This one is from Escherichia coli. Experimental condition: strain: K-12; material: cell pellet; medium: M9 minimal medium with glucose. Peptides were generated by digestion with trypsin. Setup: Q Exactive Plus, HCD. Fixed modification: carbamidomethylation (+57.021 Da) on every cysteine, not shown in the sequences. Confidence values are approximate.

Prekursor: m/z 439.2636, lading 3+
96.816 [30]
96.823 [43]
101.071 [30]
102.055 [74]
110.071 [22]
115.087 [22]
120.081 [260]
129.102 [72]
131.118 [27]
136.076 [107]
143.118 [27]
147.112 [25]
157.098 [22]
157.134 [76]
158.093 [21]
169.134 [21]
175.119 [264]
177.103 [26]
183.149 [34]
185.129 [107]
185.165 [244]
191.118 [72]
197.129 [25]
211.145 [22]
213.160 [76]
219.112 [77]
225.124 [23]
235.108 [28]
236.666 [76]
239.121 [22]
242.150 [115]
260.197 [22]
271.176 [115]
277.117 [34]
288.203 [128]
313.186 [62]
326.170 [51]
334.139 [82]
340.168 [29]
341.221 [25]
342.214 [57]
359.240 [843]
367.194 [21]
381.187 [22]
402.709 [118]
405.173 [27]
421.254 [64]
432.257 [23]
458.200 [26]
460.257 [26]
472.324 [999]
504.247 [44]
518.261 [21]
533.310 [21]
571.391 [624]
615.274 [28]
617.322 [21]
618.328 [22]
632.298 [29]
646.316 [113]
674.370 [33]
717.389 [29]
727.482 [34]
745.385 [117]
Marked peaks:
ion	m/z
y1 +R	175.12
y2 +I	288.20
y3 +A	359.24
y4 +I	472.32
y4(2+)	236.67
y5 +V	571.39
y7 +GV	727.48
b2 +LQ	242.15
b3 +A	313.19
b4 +F	460.26
b6 +EG	646.32
b7 +V	745.39
y1-NH3	158.09
y2-NH3	271.18
y3-NH3	342.21
b2-NH3	225.12
a4	432.26
a6	618.33
a7	717.39
internal GV-CO	129.10
internal GV	157.10
internal IA-CO	157.13
internal IA	185.13
internal VI-CO	185.17
internal AF-CO	191.12
internal VI	213.16
internal AF	219.11
internal FE	277.12
internal FEG	334.14
internal AFEG	405.17
immonium Q	101.07
immonium E	102.06
immonium F	120.08
Hits:
* LQAFEGVVIAIR (99%)
Mods: none
Elemental formula: C61H102N16O16
Mass error: +2.3 ppm
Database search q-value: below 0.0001
Taxon: Escherichia coli